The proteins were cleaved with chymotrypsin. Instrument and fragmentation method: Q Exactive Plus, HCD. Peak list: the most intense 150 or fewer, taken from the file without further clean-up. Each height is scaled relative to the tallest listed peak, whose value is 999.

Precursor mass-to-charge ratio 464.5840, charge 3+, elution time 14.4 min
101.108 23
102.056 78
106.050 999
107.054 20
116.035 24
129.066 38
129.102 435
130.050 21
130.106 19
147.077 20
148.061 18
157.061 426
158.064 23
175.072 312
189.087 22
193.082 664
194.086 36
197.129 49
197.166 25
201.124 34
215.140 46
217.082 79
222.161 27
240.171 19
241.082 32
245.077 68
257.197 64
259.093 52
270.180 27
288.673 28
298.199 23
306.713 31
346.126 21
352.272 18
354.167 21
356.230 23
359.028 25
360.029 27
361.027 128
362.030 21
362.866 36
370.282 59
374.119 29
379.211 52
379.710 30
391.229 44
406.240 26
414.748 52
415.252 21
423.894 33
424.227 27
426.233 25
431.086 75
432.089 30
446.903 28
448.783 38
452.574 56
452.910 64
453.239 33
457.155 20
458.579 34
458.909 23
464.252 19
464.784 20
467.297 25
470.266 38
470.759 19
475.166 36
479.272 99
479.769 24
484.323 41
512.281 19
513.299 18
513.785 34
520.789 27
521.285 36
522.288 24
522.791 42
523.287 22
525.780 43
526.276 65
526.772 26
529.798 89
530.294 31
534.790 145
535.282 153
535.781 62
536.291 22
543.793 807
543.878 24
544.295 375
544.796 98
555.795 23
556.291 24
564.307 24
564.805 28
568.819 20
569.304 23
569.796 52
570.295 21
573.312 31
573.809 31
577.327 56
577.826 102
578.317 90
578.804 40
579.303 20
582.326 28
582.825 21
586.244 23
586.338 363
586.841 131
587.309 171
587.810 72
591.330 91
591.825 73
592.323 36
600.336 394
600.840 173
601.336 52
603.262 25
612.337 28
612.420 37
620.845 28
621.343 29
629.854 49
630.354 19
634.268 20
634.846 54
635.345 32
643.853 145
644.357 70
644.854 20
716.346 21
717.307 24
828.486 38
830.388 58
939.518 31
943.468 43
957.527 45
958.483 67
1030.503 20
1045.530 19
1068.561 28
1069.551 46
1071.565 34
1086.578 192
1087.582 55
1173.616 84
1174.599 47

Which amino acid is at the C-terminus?
Serine, S.

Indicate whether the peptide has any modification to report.
The answer is no.

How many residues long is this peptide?
The peptide is 12 residues long.

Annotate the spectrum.
y1 +S (106.050), y2 +S (193.082), b2 +KK (257.197), b2^2+ (129.102), b3 +L (370.282), b4 +N (484.323), b5 +K (612.420), b5^2+ (306.713), b7 +TD (828.486), b7^2+ (414.748), b8 +E (957.527), b8^2+ (479.272), b9 +E (1086.578), b9^2+ (543.793), b10^2+ +I (600.336), b11^2+ +S (643.853), y2-18 (175.072), b2-17 (240.171), b3-18 (352.272), b4-17 (467.297), b5-17^2+ (298.199), b7-17^2+ (406.240), b8-18 (939.518), b8-18^2+ (470.266), b8-17^2+ (470.759), b9-18 (1068.561), b9-17 (1069.551), b9-18^2+ (534.790), b9-17^2+ (535.282), b10-18^2+ (591.330), b11-18^2+ (634.846), a1 (101.108), p-18^3+ (458.579), int(TD-28) (189.087), int(IS) (201.124), int(TD) (217.082), int(EE-18) (241.082), int(DE) (245.077), int(EE) (259.093), int(TDE) (346.126), int(KLN) (356.230), int(DEE) (374.119), int(TDEE) (475.166), imm(E) (102.056), y1 iso1 (107.054), y2 iso1 (194.086), b7^2+ iso1 (415.252), p-18^3+ iso1 (458.909), b8^2+ iso1 (479.769), b9-17^2+ iso1 (535.781), b9^2+ iso1 (544.295), b9^2+ iso2 (544.796), b10^2+ iso1 (600.840), b10^2+ iso2 (601.336), b11-18^2+ iso1 (635.345), b11^2+ iso1 (644.357), b11^2+ iso2 (644.854), b9 iso1 (1087.582)

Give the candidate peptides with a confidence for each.
KKLNKTDEEISS
Reliability: confident, 99%

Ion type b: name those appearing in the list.
b2, b3, b4, b5, b7, b8, b9, b10 and b11.

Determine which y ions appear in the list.
y1 and y2.

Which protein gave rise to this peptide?
Syntaxin-binding protein 1 (STXBP1, P61764), residues 583 to 594.

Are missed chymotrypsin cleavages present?
n = 1; after L3.